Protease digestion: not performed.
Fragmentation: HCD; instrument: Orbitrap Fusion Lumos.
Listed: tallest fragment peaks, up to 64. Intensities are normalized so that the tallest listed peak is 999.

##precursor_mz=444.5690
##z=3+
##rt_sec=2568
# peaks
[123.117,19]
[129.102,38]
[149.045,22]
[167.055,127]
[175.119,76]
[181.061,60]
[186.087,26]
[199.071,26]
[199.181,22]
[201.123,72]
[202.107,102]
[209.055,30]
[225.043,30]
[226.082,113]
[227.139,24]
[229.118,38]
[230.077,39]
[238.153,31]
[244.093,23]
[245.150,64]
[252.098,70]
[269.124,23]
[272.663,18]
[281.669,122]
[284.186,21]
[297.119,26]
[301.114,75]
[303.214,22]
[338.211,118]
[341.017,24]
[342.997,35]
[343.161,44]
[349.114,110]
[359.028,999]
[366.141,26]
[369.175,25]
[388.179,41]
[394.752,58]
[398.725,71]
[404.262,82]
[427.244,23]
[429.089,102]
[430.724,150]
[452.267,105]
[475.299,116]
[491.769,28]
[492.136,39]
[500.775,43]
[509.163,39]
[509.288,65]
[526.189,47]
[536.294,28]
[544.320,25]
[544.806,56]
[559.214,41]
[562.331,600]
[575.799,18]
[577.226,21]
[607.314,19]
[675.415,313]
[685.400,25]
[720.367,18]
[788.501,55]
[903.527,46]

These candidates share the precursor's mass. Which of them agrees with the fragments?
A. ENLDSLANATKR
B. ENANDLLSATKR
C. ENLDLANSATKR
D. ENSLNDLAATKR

Answer: B, ENANDLLSATKR. Matching the b and y ions to the spectrum gives 7 for A, 16 for B, 9 for C and 7 for D.

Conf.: secure, 99%
Marked peaks: 175.119 is y1, 186.087 is internal NA, 201.123 is internal LS, 226.082 is b2-H2O, 229.118 is internal DL, 230.077 is internal ND, 238.153 is y4(2+), 244.093 is b2, 272.663 is y5-H2O(2+), 281.669 is y5(2+), 297.119 is b3-H2O, 301.114 is internal AND, 303.214 is y2, 338.211 is y6(2+), 343.161 is internal NDL, 394.752 is y7(2+), 404.262 is y3, 452.267 is y8(2+), 475.299 is y4, 500.775 is y9-NH3(2+), 509.288 is y9(2+), 526.189 is b5-H2O, 536.294 is y10-NH3(2+), 544.320 is y5-H2O, 544.806 is y10(2+), 562.331 is y5, 675.415 is y6, 788.501 is y7, 903.527 is y8